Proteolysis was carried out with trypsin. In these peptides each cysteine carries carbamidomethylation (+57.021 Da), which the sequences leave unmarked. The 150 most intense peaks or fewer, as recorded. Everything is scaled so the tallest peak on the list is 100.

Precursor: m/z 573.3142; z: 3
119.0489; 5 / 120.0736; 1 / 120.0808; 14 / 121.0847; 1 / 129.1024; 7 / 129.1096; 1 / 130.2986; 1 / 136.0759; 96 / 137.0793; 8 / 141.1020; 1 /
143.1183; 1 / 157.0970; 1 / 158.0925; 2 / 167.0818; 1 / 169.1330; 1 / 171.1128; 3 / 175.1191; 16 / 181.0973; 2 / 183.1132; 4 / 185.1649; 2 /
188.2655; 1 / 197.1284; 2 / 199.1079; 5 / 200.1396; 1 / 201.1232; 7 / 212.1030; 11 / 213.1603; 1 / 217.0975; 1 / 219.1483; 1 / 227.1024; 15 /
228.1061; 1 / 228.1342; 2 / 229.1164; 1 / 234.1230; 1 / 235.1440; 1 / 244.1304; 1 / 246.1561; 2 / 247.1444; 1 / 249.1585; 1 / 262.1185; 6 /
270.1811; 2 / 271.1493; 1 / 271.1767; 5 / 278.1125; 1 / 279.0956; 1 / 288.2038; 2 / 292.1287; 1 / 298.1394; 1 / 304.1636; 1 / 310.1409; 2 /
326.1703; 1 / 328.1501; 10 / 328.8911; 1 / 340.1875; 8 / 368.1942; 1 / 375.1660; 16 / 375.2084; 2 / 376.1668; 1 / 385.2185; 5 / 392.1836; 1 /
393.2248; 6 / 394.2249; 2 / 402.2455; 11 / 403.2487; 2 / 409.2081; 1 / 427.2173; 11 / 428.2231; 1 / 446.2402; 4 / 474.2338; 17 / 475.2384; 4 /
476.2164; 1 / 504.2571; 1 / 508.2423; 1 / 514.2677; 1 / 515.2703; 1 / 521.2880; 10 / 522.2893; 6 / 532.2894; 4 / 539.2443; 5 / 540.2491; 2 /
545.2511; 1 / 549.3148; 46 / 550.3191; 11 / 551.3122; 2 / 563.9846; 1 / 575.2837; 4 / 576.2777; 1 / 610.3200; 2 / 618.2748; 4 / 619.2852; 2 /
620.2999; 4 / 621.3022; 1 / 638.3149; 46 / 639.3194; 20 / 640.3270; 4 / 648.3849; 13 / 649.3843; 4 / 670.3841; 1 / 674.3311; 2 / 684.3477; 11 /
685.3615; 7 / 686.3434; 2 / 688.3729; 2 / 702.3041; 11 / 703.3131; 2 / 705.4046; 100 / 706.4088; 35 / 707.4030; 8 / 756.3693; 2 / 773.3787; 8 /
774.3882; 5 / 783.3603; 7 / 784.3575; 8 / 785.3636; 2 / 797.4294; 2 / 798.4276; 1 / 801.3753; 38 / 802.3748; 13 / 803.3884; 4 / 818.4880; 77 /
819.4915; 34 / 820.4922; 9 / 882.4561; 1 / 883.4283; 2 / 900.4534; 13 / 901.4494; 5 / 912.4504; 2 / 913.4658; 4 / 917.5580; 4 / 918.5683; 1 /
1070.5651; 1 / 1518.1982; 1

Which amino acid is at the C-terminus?
It is arginine (R).

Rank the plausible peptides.
VPETPNYVLGVFNLR (0.99)

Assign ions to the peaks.
imm F (120.0808), imm F+i (121.0847), int(GV-CO) (129.1024), imm Y (136.0759), imm Y+i (137.0793), int(LG-CO) (143.1183), int(GV) (157.0970), y1-NH3 (158.0925), a2 (169.1330), int(LG) (171.1128), y1 (175.1191), int(TP-H2O) (181.0973), int(VL-CO) (185.1649), b2 (197.1284), int(TP) (199.1079), int(NL-CO) (200.1396), int(PN) (212.1030), int(VL) (213.1603), int(VF-CO) (219.1483), int(PE) (227.1024), int(PE)+i (228.1061), int(NL) (228.1342), int(FN-CO) (234.1230), int(VF) (247.1444), int(FN) (262.1185), int(VLG) (270.1811), y2-NH3 (271.1767), int(NY) (278.1125), y2 (288.2038), int(GVF) (304.1636), int(PET-H2O) (310.1409), b3 (326.1703), int(PET) (328.1501), int(PNY) (375.1660), int(FNL) (375.2084), int(PNY)+i (376.1668), y3-NH3 (385.2185), y3 (402.2455), y3+i (403.2487), b4-H2O (409.2081), b4 (427.2173), b4+i (428.2231), int(PNYV) (474.2338), int(PNYV)+i (475.2384), int(TPNY) (476.2164), y4-NH3 (532.2894), int(PETPN) (539.2443), int(PETPN)+i (540.2491), y4 (549.3148), y4+i (550.3191), a6 (610.3200), b6-H2O (620.2999), b6-H2O+i (621.3022), b6 (638.3149), b6+i (639.3194), b6+2i (640.3270), y5 (648.3849), y5+i (649.3843), y6-NH3 (688.3729), int(PETPNY) (702.3041), int(PETPNY)+i (703.3131), y6 (705.4046), y6+i (706.4088), y6+2i (707.4030), a7 (773.3787), a7+i (774.3882), b7-H2O (783.3603), b7-NH3 (784.3575), b7-NH3+i (785.3636), b7 (801.3753), b7+i (802.3748), b7+2i (803.3884), y7 (818.4880), y7+i (819.4915), y7+2i (820.4922), b8-NH3 (883.4283), b8 (900.4534), b8+i (901.4494), y8 (917.5580), y8+i (918.5683), b10 (1070.5651)

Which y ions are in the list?
y1, y2, y3, y4, y5, y6, y7 and y8.

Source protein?
Chemotaxis protein CheW (cheW, O25152, Helicobacter pylori), residues 59 to 73.

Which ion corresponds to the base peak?
That peak, m/z 705.4046, is y6: the last 6 residues (GVFNLR), charge 1+.